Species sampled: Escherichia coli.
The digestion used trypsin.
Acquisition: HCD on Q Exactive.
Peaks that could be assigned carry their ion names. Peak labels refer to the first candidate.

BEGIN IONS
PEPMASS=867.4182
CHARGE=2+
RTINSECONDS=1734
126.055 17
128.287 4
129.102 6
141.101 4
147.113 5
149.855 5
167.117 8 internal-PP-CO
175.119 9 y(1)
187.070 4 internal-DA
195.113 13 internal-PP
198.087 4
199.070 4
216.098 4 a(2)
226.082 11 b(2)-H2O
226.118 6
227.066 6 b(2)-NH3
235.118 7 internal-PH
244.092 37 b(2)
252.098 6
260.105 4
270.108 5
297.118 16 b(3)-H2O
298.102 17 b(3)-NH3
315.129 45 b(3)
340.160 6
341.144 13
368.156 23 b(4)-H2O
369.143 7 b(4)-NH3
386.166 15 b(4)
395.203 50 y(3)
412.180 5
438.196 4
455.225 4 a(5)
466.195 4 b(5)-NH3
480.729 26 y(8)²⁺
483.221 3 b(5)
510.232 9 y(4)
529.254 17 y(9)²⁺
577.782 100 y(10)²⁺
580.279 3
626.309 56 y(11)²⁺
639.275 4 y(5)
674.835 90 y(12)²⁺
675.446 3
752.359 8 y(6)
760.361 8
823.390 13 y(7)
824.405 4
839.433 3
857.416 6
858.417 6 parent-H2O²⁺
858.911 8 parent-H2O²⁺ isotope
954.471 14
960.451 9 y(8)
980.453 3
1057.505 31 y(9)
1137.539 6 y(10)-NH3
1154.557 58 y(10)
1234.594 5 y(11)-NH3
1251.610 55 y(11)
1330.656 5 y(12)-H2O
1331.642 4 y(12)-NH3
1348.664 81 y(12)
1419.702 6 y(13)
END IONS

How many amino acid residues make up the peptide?
16 residues long.

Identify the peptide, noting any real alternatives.
1) QDAAPPPPHAIEDGYR 99%

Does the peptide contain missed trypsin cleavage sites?
No site was missed.

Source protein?
Uncharacterized protein YdeI (ydeI, P31130), residues 27 to 42.